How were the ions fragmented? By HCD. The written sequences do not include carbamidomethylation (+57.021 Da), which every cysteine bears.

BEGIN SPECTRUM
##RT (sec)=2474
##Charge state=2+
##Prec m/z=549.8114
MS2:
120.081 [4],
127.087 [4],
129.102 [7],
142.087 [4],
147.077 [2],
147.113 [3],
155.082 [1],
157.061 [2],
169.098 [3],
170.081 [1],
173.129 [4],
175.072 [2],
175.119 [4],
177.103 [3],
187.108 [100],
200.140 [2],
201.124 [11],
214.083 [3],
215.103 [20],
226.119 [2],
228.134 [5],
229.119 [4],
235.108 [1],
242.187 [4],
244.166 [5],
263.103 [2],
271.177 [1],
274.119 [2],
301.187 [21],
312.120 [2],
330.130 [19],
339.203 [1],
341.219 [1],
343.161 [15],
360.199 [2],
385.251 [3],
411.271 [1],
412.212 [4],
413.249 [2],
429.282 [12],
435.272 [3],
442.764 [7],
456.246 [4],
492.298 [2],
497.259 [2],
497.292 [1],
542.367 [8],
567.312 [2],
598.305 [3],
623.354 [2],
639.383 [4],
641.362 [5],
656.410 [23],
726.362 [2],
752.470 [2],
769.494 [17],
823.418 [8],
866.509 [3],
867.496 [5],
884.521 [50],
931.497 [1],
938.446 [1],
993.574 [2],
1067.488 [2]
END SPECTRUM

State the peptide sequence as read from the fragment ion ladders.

The precursor m/z of 549.8114 at charge 2+ translates to a neutral mass of 1097.608 Da.

y series, C-terminal end first, starting from the mass of water plus a proton (19.018):
y1 147.113: +128.095 = K
y2 244.166: +97.053 = P
y3 301.187: +57.021 = G
y4 429.282: +128.095 = K
y5 542.367: +113.085 = L/I
y6 656.410: +114.043 = N
y7 769.494: +113.084 = L/I
y8 884.521: +115.027 = a gap consistent with D
Between the last y ion and the whole peptide (MH+): 214.09 = perhaps D + V (order unknown)

Starting from a proton (1.007), the b series reads from the N-terminus:
b2 215.103: +214.096 = perhaps D + V (order unknown)
b3 330.130: +115.027 = a gap consistent with D

From these steps alone: [214.096][115.027]LNLKGPK. L = Leu or Ile.

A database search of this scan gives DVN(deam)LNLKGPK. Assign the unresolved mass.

The gap of 214.096 is DV, calculated 214.095.
The gap of 115.027 is N(deam), calculated 115.027.
The whole peptide comes to 1097.608 Da, against 1097.608 measured.

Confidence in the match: 0.99
Fragment assignments:
127.09 → int. GP-CO
129.10 → y1-H2O
147.11 → y1
155.08 → int. GP
187.11 → a2
200.14 → int. LN-CO
201.12 → int. N(deam)L-CO
215.10 → b2
228.13 → int. LN
229.12 → int. N(deam)L
242.19 → int. LK
244.17 → y2
301.19 → y3
312.12 → b3-H2O
330.13 → b3
341.22 → int. LNL
343.16 → int. N(deam)LN
385.25 → y7(2+)
411.27 → y4-H2O
413.25 → int. NLKG
429.28 → y4
442.76 → y8(2+)
456.25 → int. N(deam)LNL
492.30 → y9(2+)
542.37 → y5
639.38 → y6-NH3
656.41 → y6
752.47 → y7-NH3
769.49 → y7
867.50 → y8-NH3
884.52 → y8